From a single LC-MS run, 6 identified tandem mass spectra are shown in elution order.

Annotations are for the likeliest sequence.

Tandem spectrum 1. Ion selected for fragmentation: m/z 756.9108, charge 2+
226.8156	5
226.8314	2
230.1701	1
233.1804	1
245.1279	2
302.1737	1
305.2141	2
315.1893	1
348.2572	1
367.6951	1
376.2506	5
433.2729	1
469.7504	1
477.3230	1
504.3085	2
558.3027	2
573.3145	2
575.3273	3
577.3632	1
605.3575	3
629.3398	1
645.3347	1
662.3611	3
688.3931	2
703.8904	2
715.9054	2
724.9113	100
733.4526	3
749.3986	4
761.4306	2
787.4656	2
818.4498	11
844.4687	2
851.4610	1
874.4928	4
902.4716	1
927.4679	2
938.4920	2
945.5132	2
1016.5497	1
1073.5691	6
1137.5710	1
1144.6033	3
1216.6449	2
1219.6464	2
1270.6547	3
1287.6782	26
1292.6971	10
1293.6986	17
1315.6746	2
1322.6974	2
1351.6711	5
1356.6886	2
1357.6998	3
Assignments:
  305.2141 cleaved tag
  348.2572 a1
  376.2506 b1
  433.2729 b2
  504.3085 b3
  558.3027 y5-NH3
  575.3273 y5
  577.3632 a4
  605.3575 b4
  645.3347 y6-NH3
  662.3611 y6
  688.3931 b5-CH4SO
  724.9113 precursor-CH4SO++
  761.4306 y7
  787.4656 b6-CH4SO
  844.4687 y8-CH4SO
  851.4610 b6
  874.4928 b7-CH4SO
  938.4920 b7
  945.5132 y9-CH4SO
  1016.5497 y10-CH4SO
  1073.5691 y11-CH4SO
  1137.5710 y11
Putative IDs:
- [TMTpro]-AGATM[Oxidation]VSPFVGR | very likely, 90%

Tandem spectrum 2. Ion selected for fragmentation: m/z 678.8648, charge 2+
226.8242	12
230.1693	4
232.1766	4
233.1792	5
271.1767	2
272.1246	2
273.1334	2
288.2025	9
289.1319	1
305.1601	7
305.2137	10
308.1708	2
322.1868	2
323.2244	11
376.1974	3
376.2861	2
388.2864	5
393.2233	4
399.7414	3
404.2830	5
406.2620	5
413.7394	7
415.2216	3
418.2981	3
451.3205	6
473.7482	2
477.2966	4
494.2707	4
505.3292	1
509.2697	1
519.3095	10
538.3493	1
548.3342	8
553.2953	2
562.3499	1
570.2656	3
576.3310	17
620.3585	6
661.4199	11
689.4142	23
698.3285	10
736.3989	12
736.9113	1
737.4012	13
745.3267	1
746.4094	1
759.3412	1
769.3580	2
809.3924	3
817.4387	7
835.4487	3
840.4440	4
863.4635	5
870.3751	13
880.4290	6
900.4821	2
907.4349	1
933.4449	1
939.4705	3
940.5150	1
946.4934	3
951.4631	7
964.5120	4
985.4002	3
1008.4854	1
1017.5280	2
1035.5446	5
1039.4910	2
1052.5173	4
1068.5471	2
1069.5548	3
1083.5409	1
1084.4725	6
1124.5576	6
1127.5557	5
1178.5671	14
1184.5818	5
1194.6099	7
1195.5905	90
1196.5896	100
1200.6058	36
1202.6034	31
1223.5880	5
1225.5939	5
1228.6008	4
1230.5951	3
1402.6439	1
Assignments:
  305.1601 y2-NH3
  305.2137 cleaved tag
  322.1868 y2
  376.1974 y3-NH3
  393.2233 y3
  406.2620 b1
  477.2966 b2
  494.2707 y4
  548.3342 b3
  809.3924 y6
  863.4635 b5
  880.4290 y7
  933.4449 y8-H2O
  946.4934 b6-H2O
  951.4631 y8
  964.5120 b6
  1017.5280 b7-H2O
  1035.5446 b7
Putative IDs:
- [TMTpro]-TAAEWTAFR | very likely, 90%

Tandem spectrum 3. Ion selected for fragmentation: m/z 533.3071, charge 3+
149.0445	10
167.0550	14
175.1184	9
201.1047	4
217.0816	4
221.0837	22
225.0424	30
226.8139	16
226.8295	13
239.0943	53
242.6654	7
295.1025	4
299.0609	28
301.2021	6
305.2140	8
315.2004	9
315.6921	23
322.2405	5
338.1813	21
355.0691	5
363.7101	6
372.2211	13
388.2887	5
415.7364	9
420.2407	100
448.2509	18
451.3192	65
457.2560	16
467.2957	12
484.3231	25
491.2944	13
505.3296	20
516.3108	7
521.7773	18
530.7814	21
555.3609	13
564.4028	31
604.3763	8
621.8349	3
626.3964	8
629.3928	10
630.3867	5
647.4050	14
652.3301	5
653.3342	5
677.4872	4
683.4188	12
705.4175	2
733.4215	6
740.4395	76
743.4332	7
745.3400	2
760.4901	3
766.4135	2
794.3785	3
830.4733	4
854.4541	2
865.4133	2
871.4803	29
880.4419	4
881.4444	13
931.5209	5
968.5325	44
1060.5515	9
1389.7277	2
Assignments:
  175.1184 y1
  242.6654 y4++
  305.2140 cleaved tag
  420.2407 b1
  467.2957 y4-NH3
  484.3231 y4
  505.3296 a2
  555.3609 y5
  626.3964 y6
  683.4188 y7
  740.4395 y8
  854.4541 y9-NH3
  871.4803 y9
  968.5325 y10
Putative IDs:
- [TMTpro]-DIPPMGGAAPLVR | near certain, 99%

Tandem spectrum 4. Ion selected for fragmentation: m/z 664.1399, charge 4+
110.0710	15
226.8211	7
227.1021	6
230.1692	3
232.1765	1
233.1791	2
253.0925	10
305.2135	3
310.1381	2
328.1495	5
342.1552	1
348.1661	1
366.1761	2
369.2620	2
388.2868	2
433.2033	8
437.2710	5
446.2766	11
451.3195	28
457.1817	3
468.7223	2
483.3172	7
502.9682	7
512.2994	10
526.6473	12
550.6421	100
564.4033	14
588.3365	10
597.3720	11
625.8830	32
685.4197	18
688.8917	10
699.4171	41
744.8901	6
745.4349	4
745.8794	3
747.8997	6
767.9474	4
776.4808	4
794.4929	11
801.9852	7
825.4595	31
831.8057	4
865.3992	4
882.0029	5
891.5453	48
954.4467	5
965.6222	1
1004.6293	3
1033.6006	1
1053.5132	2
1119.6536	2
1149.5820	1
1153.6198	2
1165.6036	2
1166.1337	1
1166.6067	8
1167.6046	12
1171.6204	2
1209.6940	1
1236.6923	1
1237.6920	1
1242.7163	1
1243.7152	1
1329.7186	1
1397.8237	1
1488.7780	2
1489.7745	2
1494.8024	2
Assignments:
  110.0710 imm. H
  227.1021 int PE
  253.0925 int HD
  305.2135 cleaved tag
  310.1381 int PET-H2O
  328.1495 int PET
  342.1552 int GFH
  366.1761 int HDL
  369.2620 b1++
  437.2710 y5-H2O++
  446.2766 y5++
  451.3195 y1
  457.1817 int GFHD
  483.3172 b3++
  512.2994 b8+++
  550.6421 b9+++
  564.4033 y2
  588.3365 b10+++
  597.3720 b5++
  625.8830 b6++
  699.4171 b7++
  767.9474 b8++
  776.4808 y4-H2O
  794.4929 y4
  825.4595 b9++
  882.0029 b10++
  891.5453 y5
  965.6222 b3
  1004.6293 y6
  1119.6536 y7
  1397.8237 b7
Putative IDs:
- [TMTpro]-K[TMTpro]VEVEGFHDLPETLK[TMTpro] | near certain, 99%

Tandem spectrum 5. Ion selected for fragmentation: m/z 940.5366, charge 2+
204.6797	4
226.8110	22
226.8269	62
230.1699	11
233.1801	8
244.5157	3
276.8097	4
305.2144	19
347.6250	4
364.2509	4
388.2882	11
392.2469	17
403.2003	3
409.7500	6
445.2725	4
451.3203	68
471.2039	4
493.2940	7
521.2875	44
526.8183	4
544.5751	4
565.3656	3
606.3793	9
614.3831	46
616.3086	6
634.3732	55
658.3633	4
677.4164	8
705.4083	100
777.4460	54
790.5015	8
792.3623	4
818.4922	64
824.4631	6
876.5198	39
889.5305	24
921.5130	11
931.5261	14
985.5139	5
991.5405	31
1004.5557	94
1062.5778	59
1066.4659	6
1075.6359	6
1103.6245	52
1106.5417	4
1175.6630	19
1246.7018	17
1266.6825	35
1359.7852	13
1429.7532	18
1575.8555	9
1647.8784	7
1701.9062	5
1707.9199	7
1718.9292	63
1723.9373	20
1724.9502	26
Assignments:
  305.2144 cleaved tag
  364.2509 a1
  392.2469 b1
  451.3203 y1
  493.2940 a2
  521.2875 b2
  606.3793 a3
  614.3831 y2
  634.3732 b3
  677.4164 a4
  705.4083 b4
  777.4460 y3
  790.5015 a5
  818.4922 b5
  876.5198 y4
  889.5305 b6
  931.5261 precursor-H2O++
  991.5405 y5
  1004.5557 b7
  1062.5778 y6
  1075.6359 a8
  1103.6245 b8
  1175.6630 y7
  1246.7018 y8
  1266.6825 b9
  1359.7852 y9
  1429.7532 b10
Putative IDs:
- [TMTpro]-SELAIADVYYK[TMTpro] | near certain, 99%

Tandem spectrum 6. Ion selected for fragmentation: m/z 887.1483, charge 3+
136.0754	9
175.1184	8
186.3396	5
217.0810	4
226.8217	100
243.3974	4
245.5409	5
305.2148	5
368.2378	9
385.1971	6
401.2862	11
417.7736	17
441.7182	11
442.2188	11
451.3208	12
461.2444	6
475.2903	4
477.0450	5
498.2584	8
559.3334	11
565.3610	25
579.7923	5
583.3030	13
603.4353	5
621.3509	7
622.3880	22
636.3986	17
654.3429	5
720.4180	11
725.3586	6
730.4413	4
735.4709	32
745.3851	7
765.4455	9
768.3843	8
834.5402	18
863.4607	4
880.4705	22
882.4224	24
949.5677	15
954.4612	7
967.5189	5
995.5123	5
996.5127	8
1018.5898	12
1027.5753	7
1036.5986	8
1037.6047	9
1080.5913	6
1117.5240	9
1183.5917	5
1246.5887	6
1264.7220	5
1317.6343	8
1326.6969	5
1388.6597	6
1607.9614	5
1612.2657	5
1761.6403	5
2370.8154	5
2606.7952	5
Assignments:
  305.2148 cleaved tag
  451.3208 y1
  565.3610 y2
  622.3880 b3
  636.3986 y3
  735.4709 b4
  765.4455 y4
  834.5402 b5
  880.4705 y5
  949.5677 b6
  1018.5898 b7-H2O
  1036.5986 b7
  1037.6047 b7 M+1
  1080.5913 y7
  1264.7220 b9
Putative IDs:
- [TMTpro]-FGLLVDSVESIDTVDEANK[TMTpro] | near certain, 99%
Probable second peptide in the scan: [TMTpro]-YDANNIYLAAQYTQTYNATR, 3+, precursor 886.77. Ions: y1 175.1184, y4 461.2444, b2 583.3030, b3 654.3429, y6 725.3586, b4 768.3843, b5 882.4224, y8 954.4612, b6 995.5123, y9 1117.5240

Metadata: Sampled organism(s): Bdellovibrio bacteriovorus HD100. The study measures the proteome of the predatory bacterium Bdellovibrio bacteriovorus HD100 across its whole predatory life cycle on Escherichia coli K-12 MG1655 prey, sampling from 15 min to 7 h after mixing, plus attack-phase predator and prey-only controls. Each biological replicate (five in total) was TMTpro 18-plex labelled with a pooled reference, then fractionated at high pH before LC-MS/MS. The digestion used trypsin. The mass spectrometer used for acquisition was Orbitrap Fusion Lumos.